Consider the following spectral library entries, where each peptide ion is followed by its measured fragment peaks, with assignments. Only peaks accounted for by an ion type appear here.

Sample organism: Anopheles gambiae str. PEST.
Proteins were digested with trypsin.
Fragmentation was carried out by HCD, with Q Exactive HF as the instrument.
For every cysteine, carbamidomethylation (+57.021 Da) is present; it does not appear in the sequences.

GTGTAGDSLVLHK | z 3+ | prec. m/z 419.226
110.072 | 29 (immonium H)
129.103 | 22 (y1-18)
130.086 | 10 (y1-17)
131.082 | 100 (a2)
141.066 | 35 (b2-18)
147.113 | 15 (y1)
159.077 | 50 (b2)
266.162 | 25 (y2-18)
284.172 | 47 (y2)
348.725 | 5 (y6^2)
350.219 | 13 (int VLH)
397.257 | 31 (y3)
496.324 | 29 (y4)
696.442 | 11 (y6)
811.462 | 5 (y7)
868.487 | 19 (y8)
939.519 | 9 (y9)
Confidence: 0.99

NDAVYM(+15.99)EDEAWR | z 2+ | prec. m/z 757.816
136.076 | 8 (immonium Y)
175.121 | 9 (y1)
202.081 | 5 (a2)
230.077 | 93 (b2)
273.118 | 5 (a3)
283.102 | 5 (b3-18)
284.087 | 7 (b3-17)
301.113 | 100 (b3)
400.181 | 6 (b4)
432.234 | 8 (y3)
558.218 | 6 (y8^2)
561.281 | 19 (y4)
676.299 | 5 (y5)
805.347 | 16 (y6)
952.366 | 5 (y7)
1051.447 | 46 (y8-64)
1115.459 | 26 (y8)
1214.503 | 6 (y9)
Confidence: 0.99

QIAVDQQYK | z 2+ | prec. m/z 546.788
84.045 | 48 (immonium Q-17)
84.081 | 20 (immonium K-17)
86.097 | 46 (immonium L/I)
101.072 | 41 (a1)
129.102 | 45 (y1-18)
130.087 | 13 (y1-17)
136.076 | 48 (immonium Y)
147.113 | 37 (y1)
214.155 | 100 (a2)
224.139 | 41 (b2-18)
242.151 | 20 (b2)
295.178 | 10 (b3-18)
296.162 | 13 (b3-17)
310.176 | 40 (y2)
372.153 | 18 (int DQQ)
438.238 | 12 (y3)
509.275 | 20 (b5-18)
549.272 | 13 (y4-17)
566.294 | 15 (y4)
681.321 | 76 (y5)
780.382 | 18 (y6)
851.427 | 50 (y7)
Confidence: 0.99